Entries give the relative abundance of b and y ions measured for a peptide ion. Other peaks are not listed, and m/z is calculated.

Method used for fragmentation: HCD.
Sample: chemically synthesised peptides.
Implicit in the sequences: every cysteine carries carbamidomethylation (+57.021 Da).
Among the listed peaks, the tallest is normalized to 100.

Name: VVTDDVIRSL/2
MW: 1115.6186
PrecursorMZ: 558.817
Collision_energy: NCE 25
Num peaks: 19
132.1019 3 y1
199.1441 56 b2
219.1339 3 y2
300.1918 7 b3
375.2350 11 y3
415.2187 2 b4
449.7533 2 b8²⁺
459.7482 10 y8²⁺
488.3191 14 y4
493.2693 2 b9²⁺
509.2824 4 y9²⁺
530.2457 4 b5
587.3875 8 y5
629.3141 2 b6
702.4145 15 y6
817.4414 18 y7
898.4993 2 b8
918.4891 100 y8
1017.5575 6 y9

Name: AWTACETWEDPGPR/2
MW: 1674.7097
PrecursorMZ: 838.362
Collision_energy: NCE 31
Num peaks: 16
175.1190 1 y1
258.1237 20 b2
272.1717 2 y2
329.1932 1 y3
359.1714 8 b3
426.2459 100 y4
430.2085 1 b4
541.2729 5 y5
623.7615 1 y10²⁺
670.3155 6 y6
856.3948 12 y7
957.4424 17 y8
1086.4851 12 y9
1246.5157 19 y10
1317.5529 13 y11
1418.6005 14 y12

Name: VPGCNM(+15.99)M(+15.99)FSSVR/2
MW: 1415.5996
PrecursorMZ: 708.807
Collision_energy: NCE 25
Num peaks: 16
175.1190 4 y1
197.1284 5 b2
274.1874 1 y2
361.2194 2 y3
414.1806 3 b4
448.2514 4 y4
528.2235 1 b5
582.2357 2 y9²⁺
610.7465 6 y10²⁺
659.2729 100 y11²⁺
742.3552 2 y6
889.3906 2 y7
969.3627 1 b8
1003.4336 3 y8
1220.4857 9 y10
1242.4952 2 b11

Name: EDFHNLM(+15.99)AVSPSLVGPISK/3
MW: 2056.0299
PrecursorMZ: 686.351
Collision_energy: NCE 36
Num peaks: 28
147.1128 10 y1
234.1448 39 y2
245.0768 3 b2
322.1272 1 b5²⁺
347.2289 2 y3
378.6692 5 b6²⁺
444.2816 38 y4
449.2738 17 y9²⁺
452.1869 21 b7²⁺
487.7055 6 b8²⁺
492.7899 1 y10²⁺
501.3031 100 y5
529.2042 11 b4
580.7557 1 b10²⁺
600.3715 48 y6
643.2471 26 b5
651.3603 1 y13²⁺
713.4556 19 y7
729.3401 2 b13²⁺
756.3311 36 b6
800.4876 33 y8
897.5404 48 y9
903.3665 27 b7
974.4036 34 b8
984.5724 32 y10
1073.4720 6 b9
1083.6409 2 y11
1160.5040 2 b10

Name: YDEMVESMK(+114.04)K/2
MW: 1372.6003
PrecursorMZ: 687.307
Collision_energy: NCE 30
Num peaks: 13
147.1128 14 y1
279.0975 73 b2
389.2507 29 y2
408.1401 89 b3
520.2912 17 y3
539.1806 22 b4
607.3232 52 y4
638.2490 5 b5
736.3658 100 y5
835.4342 85 y6
966.4747 47 y7
1095.5173 25 y8
1210.5442 20 y9